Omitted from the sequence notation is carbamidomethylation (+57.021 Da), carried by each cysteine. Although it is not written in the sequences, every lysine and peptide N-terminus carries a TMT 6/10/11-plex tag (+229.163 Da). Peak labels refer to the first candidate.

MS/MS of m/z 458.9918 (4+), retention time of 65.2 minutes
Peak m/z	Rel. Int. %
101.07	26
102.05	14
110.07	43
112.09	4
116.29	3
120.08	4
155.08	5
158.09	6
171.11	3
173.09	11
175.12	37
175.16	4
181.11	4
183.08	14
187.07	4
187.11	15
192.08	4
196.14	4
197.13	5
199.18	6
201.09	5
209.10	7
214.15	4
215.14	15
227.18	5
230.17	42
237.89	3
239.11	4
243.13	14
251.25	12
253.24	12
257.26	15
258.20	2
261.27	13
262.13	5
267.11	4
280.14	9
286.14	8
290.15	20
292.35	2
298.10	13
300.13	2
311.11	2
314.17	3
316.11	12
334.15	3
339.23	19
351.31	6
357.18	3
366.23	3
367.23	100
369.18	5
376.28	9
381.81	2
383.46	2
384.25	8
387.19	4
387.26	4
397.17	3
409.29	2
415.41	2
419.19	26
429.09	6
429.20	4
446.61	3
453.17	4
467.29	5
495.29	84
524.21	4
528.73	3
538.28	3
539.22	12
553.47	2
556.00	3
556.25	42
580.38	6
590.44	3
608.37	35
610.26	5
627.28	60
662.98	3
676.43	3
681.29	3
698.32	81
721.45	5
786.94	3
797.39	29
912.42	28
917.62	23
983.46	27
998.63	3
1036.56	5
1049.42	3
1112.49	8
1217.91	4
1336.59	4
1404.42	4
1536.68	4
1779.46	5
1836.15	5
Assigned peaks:
101.07: Q immonium
102.05: E immonium
110.07: H immonium
112.09: R-17 immonium
158.09: y1-17
171.11: internal VA
173.09: internal EA-28
175.12: y1
181.11: internal AH-28
183.08: internal EA-18
187.07: internal AD
199.18: internal LL-28
201.09: internal EA
209.10: internal AH
215.14: internal LE-28
227.18: internal LL
230.17: tag ion
239.11: internal HE-28
243.13: internal LE
267.11: internal HE
280.14: internal AAH
286.14: internal ADV
290.15: y2
298.10: internal EAD-18
314.17: internal LEA
316.11: internal EAD
339.23: a1
357.18: internal ADVA
367.23: b1
419.19: y3
429.20: internal LEAD
453.17: internal AHED
467.29: a2
495.29: b2
539.22: y4-17
556.25: y4
580.38: a3
608.37: b3
610.26: y5-17
627.28: y5
681.29: y6-17
698.32: y6
721.45: b4
797.39: y7
912.42: y8
983.46: y9
1036.56: b7
1112.49: y10
Possible peptides:
1. HQLLEADVAAHEDR, 0.99
PTMs: only the fixed ones; Elemental formula: C75[13C]4H126N23[15N]O26; Monoisotopic mass: 1831.9380 Da; Precursor error: +0.1 ppm; Intensity explained: 78%; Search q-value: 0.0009; Protein match: Spectrin alpha (MGAL_10B045158, A0A8B6D810); Protein positions: 1657-1670; Protein's organism: Mytilus galloprovincialis; Precursor neutral mass: 1831.938 Da; Order taken from the database: none

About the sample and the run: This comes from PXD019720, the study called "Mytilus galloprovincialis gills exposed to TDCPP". The origin of the sample is Mytilus galloprovincialis. Sample conditions: run type: fraction series; material: gills; mixed conditions: control, solvent control (acetone) and TDCPP 10 µg/L at 7 and 28 days; extract: high pH reversed-phase peptide fraction; fraction: fraction 1. Protein digestion was performed with trypsin. Spectra were acquired on LTQ Orbitrap Elite.